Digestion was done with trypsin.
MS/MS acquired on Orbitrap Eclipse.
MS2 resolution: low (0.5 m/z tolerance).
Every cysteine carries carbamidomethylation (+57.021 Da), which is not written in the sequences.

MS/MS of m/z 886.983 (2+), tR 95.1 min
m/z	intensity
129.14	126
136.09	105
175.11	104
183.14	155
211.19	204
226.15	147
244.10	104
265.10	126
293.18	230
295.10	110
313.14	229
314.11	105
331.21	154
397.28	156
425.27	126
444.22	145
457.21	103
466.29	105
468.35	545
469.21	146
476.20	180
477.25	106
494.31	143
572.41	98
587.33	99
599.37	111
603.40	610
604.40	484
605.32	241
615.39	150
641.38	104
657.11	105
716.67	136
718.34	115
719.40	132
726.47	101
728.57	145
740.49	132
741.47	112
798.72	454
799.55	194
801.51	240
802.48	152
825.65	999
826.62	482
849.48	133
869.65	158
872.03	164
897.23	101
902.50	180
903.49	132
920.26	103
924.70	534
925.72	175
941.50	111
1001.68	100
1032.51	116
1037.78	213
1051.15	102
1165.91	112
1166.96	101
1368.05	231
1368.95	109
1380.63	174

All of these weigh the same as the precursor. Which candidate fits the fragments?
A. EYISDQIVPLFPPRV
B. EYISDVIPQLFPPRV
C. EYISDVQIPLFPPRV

Answer A: EYISDQIVPLFPPRV. How many b and y ions does each candidate match? 11 for A, 8 for B and 8 for C.

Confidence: 0.99
Ion assignments: 136.09 immonium Y, 293.18 b2, 468.35 y4, 469.21 y4 isotope, 615.39 y5, 718.34 b6-H2O, 719.40 b6-NH3, 728.57 y6, 825.65 y7, 826.62 y7 isotope, 849.48 b7, 924.70 y8, 925.72 y8 isotope, 1037.78 y9, 1165.91 y10, 1166.96 y10 isotope